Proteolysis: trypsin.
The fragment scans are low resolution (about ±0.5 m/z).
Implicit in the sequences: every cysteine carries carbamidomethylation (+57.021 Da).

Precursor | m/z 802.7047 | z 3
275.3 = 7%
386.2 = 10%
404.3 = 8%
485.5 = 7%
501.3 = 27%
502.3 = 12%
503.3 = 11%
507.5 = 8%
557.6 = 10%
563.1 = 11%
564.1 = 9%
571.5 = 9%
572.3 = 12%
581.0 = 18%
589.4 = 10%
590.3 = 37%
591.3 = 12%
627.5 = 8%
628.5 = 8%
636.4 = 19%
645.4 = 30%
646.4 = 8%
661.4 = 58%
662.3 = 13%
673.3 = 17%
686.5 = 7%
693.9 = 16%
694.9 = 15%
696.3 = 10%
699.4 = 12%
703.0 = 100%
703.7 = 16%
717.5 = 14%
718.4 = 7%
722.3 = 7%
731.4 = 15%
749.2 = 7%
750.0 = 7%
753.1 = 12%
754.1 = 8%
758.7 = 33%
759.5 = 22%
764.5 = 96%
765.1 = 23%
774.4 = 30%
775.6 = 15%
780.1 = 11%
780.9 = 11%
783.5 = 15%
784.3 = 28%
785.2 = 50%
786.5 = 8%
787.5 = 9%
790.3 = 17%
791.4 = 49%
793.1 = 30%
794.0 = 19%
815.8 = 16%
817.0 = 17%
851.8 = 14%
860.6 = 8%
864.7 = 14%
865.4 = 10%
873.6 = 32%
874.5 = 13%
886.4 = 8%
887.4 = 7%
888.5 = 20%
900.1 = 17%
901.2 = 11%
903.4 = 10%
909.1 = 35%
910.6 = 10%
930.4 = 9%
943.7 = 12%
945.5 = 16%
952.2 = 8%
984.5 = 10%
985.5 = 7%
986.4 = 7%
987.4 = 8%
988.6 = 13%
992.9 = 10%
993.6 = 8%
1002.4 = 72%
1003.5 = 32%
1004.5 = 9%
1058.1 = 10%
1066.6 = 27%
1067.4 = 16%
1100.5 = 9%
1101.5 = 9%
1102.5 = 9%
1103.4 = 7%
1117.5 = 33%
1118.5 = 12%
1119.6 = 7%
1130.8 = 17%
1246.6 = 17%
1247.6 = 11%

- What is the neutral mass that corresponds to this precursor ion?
  2405.092 Da, found by subtracting 1.00728 from the m/z and multiplying the difference by 3.

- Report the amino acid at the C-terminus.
  K (lysine).

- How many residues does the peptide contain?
  22 residues.

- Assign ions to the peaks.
  - 275.3: y_2 +QK
- 404.3: y_3 +E
- 503.3: y_4 +V
- 590.3: y_5 +S
- 661.4: y_6 +A
- 774.4: y_7 +L
- 888.5: y_8 +N
- 945.5: y_9 +G
- 1002.4: y_10 +G
- 1246.6: y_12 +ED
- 764.5: y_21(3+)
- 673.3: b_6
- 930.4: b_8 +EQ
- 581.0: b_10(2+) +TE
- 645.4: b_11(2+) +E
- 703.0: b_12(2+) +D
- 731.4: b_13(2+) +G
- 817.0: b_15(2+) +GN
- 873.6: b_16(2+) +L
- 909.1: b_17(2+) +A
- 1066.6: b_20(2+) +SVE
- 1130.8: b_21(2+) +Q
- 386.2: y_3-H2O
- 572.3: y_5-H2O
- 984.5: y_10-H2O
- 784.3: b_7-H2O
- 636.4: b_11-H2O(2+)
- 693.9: b_12-H2O(2+)
- 722.3: b_13-H2O(2+)
- 900.1: b_17-H2O(2+)
- 1117.5: y_11 or y_20(2+)
- 591.3: y_5 iso1
- 662.3: y_6 iso1
- 775.6: y_7 iso1
- 1003.5: y_10 iso1
- 1247.6: y_12 iso1

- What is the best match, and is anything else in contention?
  DGTKRDEQTEEDGGNLASVEQK (confidence 0.99)

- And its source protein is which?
  TraB domain-containing protein (A0A8W8M6V3), residues 41 to 62; the same sequence is also encoded elsewhere (other genes: 5).

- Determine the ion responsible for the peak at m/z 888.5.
  Ion y_8 is the peak at m/z 888.5: the last 8 residues (NLASVEQK), charge 1+.

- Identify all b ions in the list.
  b6, b8, b10, b11, b12, b13, b15, b16, b17, b20 and b21.

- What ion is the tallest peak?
  The ion observed at m/z 703.0 is b_12(2+). It represents the first 12 residues (DGTKRDEQTEED), charge 2+.